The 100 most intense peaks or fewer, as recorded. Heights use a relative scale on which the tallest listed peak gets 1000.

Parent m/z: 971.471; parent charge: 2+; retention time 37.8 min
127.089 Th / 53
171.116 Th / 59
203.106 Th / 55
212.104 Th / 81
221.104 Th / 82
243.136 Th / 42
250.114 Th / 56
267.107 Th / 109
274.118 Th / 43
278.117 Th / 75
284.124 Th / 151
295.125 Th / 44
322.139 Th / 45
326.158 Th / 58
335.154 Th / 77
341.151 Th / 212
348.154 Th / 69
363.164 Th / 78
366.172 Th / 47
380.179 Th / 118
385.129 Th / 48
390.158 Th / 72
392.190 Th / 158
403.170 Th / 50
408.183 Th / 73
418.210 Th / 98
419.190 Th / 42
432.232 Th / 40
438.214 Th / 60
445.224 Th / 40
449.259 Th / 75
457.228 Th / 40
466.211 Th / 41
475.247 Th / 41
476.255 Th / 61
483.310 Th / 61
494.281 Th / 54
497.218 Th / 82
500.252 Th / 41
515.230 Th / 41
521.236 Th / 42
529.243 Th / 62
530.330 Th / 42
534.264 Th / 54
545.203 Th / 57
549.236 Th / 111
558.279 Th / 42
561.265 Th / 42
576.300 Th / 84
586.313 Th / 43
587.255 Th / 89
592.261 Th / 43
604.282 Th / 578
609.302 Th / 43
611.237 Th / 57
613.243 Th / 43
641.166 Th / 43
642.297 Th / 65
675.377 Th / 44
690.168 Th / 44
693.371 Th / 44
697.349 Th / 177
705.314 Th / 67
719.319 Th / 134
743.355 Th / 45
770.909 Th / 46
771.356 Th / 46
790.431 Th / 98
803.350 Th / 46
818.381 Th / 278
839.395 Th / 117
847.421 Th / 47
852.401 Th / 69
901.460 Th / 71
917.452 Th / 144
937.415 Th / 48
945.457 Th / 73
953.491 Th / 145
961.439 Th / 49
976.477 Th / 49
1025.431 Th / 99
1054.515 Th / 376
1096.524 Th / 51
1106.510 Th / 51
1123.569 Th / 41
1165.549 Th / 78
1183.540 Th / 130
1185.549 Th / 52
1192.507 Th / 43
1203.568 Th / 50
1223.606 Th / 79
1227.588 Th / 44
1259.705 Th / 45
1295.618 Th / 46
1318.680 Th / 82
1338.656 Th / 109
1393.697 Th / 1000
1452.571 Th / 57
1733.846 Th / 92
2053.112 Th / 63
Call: [-17.0265]-QPGPGEPLEHVVDWARDG (confidence 99%)
PTMs: cyclisation to pyroglutamate on the N-terminus | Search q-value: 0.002 | From protein: Interleukin-27 receptor subunit alpha (IL27RA, Q6UWB1) | Position in protein: 342-359 | Order not fixed by the main ion series: Q1-P2, G3-P4, G5-E6, P7-L8, A15-G18
Annotation: 212.104 = int GPG | 243.136 = int LE | 267.107 = int EH | 284.124 = int PGE | 341.151 = int GPGE | 363.164 = b4+ | 403.170 = b5-NH3+ | 418.210 = y4+ | 500.252 = int VVDW | 521.236 = a6+ | 549.236 = b6+ | 587.255 = y5-NH3+ | 592.261 = y10++ | 604.282 = y5+ | 675.377 = int PLEHVV | 697.349 = y12++ | 719.319 = y6+ | 818.381 = y7+ | 917.452 = y8+ | 1025.431 = b10+ | 1054.515 = y9+ | 1106.510 = b11-H2O+ | 1165.549 = y10-H2O+ | 1183.540 = y10+ | 1223.606 = b12+ | 1338.656 = b13+ | 1393.697 = y12+ | 1733.846 = y16+

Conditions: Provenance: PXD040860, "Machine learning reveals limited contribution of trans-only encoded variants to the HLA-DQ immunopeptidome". Sample origin: Homo sapiens. The sample: run type: fraction series; strain: IHW09063; material: HLA-homozygous B lymphoblastoid cells; medium: RPMI with 15% fetal bovine serum and sodium pyruvate; extract: HLA-DQ-bound peptides (SPVL3 antibody affinity eluate); fraction: RP-HPLC fraction 24. Digestion protocol: none (no protease). Instrument used: TripleTOF 5600.